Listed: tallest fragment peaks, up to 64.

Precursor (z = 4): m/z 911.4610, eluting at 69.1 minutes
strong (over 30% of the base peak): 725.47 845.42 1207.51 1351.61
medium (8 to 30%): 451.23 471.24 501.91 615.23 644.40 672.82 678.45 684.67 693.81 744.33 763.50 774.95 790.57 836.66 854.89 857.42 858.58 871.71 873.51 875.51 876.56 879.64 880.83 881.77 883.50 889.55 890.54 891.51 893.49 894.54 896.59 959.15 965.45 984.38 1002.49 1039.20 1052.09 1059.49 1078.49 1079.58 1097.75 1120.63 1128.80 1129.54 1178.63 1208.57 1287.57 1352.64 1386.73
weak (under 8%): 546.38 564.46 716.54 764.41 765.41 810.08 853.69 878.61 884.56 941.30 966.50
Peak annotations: 451.23 (y1); 564.46 (y2); 678.45 (y3); 725.47 (y12++); 744.33 (b4-NH3); 774.95 (y13++); 836.66 (y5); 854.89 (y14++); 889.55 (b5); 890.54 (b5 iso1); 941.30 (y16++); 959.15 (b15-H2O++); 1002.49 (b6); 1039.20 (b16-H2O++); 1097.75 (b17++); 1178.63 (y20++); 1287.57 (b9); 1351.61 (b23-H2O++); 1386.73 (b10)
Peptide candidates:
  (tmtpro)-QLSQQLN(deam)GLVC(cam)ESATC(cam)VN(deam)GEGPASSANLK(tmtpro) [fairly confident, 90%]
Modifications: a TMTpro tag on the N-terminus, deamidation on N7, carbamidomethylation on C11, carbamidomethylation on C16, deamidation on N18 and a TMTpro tag on K29 | Calculated monoisotopic mass: 3641.8162 Da | Mass error: -0.4 ppm | Explained intensity: 35% | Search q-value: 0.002 | Source protein: Golgin subfamily A member 2 (GOLGA2, Q08379) | Species: Homo sapiens | Observed mass: 3641.815 Da | Order taken from the database: Q1-Q5, N7-L9, C11-S13, A14-T15, N18-S24, S25-A26

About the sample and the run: Source species: Homo sapiens. Conditions of this sample: material: retina (macular punch inferior to fovea); mixed in multiplex: post-mortem interval 12 h and 18 h, 7 donors; fraction: high pH fraction 22% acetonitrile. Enzymatic digestion was performed using trypsin. Setup: Orbitrap Eclipse, CID. The fragment scans are low resolution (about ±0.5 m/z).